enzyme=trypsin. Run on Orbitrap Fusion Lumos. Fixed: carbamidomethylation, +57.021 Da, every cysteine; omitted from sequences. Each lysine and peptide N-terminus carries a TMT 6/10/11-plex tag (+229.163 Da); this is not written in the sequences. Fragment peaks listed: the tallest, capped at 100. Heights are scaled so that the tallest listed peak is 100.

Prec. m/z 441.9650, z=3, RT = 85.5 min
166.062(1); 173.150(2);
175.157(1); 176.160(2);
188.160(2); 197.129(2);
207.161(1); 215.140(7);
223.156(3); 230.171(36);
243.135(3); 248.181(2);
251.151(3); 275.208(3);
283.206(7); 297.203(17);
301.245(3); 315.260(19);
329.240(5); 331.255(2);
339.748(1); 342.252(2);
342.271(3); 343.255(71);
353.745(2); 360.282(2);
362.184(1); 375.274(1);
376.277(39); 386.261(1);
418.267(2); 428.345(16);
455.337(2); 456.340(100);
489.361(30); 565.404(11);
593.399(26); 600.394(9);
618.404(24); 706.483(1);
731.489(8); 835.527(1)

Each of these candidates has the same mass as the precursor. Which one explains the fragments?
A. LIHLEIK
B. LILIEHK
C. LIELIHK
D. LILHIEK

Answer: A
b and y ions matched in the spectrum: 12 for A, 3 for B, 3 for C and 6 for D.

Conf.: 99%
Labelled peaks:
b_2 456.340
b_1 343.255
y_1 376.277
cleaved tag 230.171
y_2 489.361
b_3 593.399
y_3 618.404
a_1 315.260
b_3^2 297.203
a_2 428.345
a_3 565.404
y_3-H2O 600.394
y_4 731.489
internal LE-CO 215.140
internal IH-CO 223.156
internal IH 251.151
internal LE 243.135
b_5^2 418.267
b_4^2 353.745
b_4 706.483
b_5 835.527